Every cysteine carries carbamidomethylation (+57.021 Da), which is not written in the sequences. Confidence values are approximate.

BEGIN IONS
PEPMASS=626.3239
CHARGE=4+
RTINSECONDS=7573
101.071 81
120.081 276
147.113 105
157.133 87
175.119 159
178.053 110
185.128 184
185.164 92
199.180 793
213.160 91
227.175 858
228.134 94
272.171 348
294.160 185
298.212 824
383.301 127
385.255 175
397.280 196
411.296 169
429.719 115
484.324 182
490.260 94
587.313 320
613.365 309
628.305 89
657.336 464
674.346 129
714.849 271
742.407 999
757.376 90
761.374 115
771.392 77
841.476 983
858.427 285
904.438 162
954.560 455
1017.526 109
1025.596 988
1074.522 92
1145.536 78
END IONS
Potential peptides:
  IGQESLEFILVQADTPSSPSIDR (prob. 99%)
Formula: C109H176N28O39
Precursor mass error: +0.6 ppm
Explained intensity: 19%
Bond coverage: 10 of 22
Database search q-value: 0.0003
Measured neutral mass: 2501.266 Da
Identified fragments:
587.31 y5
858.43 y8
120.08 imm. F
294.16 y5++
904.44 b8
175.12 y1
674.35 y6
429.72 y8++
761.37 y7
1017.53 b9
490.26 y4
757.38 b7
101.07 imm. Q
1145.54 y11
Another precursor seems to contribute: LLALVEEVLPR/2 at m/z 626.39, with b2 227.18, y2 272.17, b3 298.21, y3 385.26, b4 411.30, y4 484.32, y5 613.37, y6 742.41, y7 841.48, y8 954.56, y9 1025.60

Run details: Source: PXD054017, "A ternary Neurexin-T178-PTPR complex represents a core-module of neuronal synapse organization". Organisms in this study: Mus musculus and Rattus norvegicus. The sample: material: brain membrane fraction; treatment: none (input membranes); method: Q Exactive HF-X, HCD top25. The enzyme used for digestion was trypsin. Precursor fragmentation: HCD.